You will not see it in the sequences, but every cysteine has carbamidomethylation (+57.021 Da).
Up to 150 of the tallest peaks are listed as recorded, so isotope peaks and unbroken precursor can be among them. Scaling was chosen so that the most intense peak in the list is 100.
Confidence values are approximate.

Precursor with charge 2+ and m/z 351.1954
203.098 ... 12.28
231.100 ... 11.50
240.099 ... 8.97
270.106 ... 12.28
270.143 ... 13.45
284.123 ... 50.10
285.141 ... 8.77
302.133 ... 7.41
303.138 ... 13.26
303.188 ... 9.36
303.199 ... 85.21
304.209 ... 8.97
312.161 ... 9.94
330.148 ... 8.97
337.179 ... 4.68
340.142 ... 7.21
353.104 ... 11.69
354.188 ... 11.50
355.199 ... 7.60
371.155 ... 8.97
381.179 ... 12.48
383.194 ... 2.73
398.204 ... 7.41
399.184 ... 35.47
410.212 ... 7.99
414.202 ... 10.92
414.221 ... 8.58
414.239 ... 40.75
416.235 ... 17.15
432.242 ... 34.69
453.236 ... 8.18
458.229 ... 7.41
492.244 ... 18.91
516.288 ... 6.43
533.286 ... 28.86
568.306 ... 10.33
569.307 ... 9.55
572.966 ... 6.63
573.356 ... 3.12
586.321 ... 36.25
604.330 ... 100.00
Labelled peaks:
- 270.143: b_3
- 284.123: int. ATE-H2O
- 302.133: int. ATE
- 303.199: y_3
- 381.179: b_4-H2O
- 399.184: b_4
- 432.242: y_4
- 533.286: y_5
- 586.321: y_6-H2O
- 604.330: y_6
Possible identities:
1. PATEVGK (probable)
Mods: none | Precursor mass error: +1.0 ppm | Intensity explained: 56% | Source protein: Cation pump-linked membrane protein fixH (fixH, A0A0H3C9G3) | Precursor neutral mass: 700.376 Da

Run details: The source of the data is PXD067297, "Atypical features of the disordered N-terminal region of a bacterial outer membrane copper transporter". The biological material was derived from Caulobacter vibrioides NA1000. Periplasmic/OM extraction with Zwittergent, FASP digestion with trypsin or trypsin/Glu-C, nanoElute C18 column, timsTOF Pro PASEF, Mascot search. Sample details: strain: NA1000; medium: PYE. The peptides come from proteins digested with trypsin. Instrument for these spectra: timsTOF Pro.